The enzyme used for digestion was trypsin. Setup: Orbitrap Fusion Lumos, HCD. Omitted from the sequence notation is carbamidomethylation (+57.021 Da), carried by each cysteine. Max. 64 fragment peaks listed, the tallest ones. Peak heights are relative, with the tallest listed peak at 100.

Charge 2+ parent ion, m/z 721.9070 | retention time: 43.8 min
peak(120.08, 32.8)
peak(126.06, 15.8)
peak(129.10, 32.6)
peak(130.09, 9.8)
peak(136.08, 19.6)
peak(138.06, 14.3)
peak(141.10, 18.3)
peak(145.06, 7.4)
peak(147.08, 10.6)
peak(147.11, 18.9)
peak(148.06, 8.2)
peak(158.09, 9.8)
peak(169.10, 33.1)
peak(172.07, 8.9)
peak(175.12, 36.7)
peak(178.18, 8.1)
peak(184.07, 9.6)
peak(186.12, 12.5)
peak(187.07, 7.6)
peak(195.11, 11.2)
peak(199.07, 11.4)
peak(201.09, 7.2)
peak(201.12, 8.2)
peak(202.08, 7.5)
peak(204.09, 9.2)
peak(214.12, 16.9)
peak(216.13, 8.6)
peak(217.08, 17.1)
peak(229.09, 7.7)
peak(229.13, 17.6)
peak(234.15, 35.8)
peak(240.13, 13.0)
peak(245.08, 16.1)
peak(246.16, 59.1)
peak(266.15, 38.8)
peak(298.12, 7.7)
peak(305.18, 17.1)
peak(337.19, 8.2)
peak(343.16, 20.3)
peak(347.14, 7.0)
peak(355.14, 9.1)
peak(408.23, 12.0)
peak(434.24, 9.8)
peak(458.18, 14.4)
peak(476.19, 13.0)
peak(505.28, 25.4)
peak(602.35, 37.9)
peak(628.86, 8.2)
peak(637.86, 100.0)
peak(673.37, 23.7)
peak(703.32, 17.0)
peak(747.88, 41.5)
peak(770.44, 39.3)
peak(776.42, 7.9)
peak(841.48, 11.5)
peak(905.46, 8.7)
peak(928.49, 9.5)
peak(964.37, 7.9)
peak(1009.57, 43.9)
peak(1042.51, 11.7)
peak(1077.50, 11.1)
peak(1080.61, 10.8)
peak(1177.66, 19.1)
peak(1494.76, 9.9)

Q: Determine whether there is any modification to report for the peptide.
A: The answer is no.

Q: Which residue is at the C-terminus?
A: Lysine (K)

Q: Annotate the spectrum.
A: y1-H2O at 129.10; y1-NH3 at 130.09; a2 at 141.10; y1 at 147.11; b2 at 169.10; int(PP) at 195.11; int(LS) at 201.12; y2-H2O at 216.13; y2 at 234.15; int(APA) at 240.13; b3 at 266.15; int(APPA) at 337.19; int(PAPAA) at 408.23; b5 at 434.24; y11 2+ at 505.28; y6 at 602.35; y14-H2O 2+ at 628.86; y14 2+ at 637.86; b8 at 673.37; y8 at 770.44; y9 at 841.48; y11 at 1009.57; y12 at 1080.61; y13 at 1177.66

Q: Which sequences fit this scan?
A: PAPPAPAAPAPGTLSK 99%